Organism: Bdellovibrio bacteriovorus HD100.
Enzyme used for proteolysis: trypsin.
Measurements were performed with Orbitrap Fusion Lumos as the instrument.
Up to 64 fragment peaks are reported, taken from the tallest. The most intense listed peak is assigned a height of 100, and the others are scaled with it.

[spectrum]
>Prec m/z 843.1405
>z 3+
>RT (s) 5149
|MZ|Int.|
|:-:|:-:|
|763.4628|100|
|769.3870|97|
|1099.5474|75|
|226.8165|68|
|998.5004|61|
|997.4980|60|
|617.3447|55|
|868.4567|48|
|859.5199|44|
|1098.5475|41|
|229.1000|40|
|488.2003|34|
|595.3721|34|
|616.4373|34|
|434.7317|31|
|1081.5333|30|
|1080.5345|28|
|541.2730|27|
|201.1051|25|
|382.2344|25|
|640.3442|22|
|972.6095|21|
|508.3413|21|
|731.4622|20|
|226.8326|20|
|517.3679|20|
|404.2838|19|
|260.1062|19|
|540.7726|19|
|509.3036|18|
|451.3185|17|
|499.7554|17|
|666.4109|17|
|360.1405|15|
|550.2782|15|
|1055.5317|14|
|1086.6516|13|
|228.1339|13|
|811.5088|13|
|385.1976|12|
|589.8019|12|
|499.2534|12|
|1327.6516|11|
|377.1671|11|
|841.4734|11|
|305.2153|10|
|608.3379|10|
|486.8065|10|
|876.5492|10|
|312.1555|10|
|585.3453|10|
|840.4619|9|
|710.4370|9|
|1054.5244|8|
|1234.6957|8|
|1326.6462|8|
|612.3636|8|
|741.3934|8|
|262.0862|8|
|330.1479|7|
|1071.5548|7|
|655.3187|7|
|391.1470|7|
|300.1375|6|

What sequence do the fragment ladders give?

Neutral precursor mass: 2526.400 Da, from m/z 843.1405 at charge 3+.

y ions in order from the C-terminus, measured from water plus a proton (19.018):
y1 451.3185: +432.3007 = K(+304.21)
y2 508.3413: +57.0228 = G
y3 595.3721: +87.0308 = S
y4 666.4109: +71.0388 = A
y5 763.4628: +97.0519 = P
y6 876.5492: +113.0864 = L/I
Interval from the last y ion to the full peptide (MH+): 1650.86 = a gap, left open

b ladder, read from the N-terminal end, beginning with a proton (1.007):
b1 404.2838: +403.2765 = V with the terminal +304.21
b2 517.3679: +113.0841 = L/I
b3 616.4373: +99.0694 = V
b4 731.4622: +115.0249 = D
b5 859.5199: +128.0577 = Q
b6 972.6095: +113.0896 = L/I
b7 1086.6516: +114.0421 = N

Between the cleavages of b 1086.6516 and y 876.5492, by the precursor mass: 565.21 = a gap, left open

Result: (+304.21)-VLVDQLN(565.21 Da)LPASGK(+304.21), incomplete where a mass is shown. Leu and Ile weigh the same, so both are written L.

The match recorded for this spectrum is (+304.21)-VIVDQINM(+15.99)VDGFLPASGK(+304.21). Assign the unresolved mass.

The gap of 565.21 is M(+15.99)VDGF, calculated 565.221.
Whole peptide: calculated 2526.401 Da, measured 2526.400.

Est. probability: 99%
Annotated peaks:
- y1, 451.3185
- y2, 508.3413
- y3, 595.3721
- y4, 666.4109
- y5, 763.4628
- y5²⁺, 382.2344
- y6, 876.5492
- b1, 404.2838
- b2, 517.3679
- b3, 616.4373
- b4, 731.4622
- b5, 859.5199
- b6, 972.6095
- b7, 1086.6516
- whole tag, 305.2153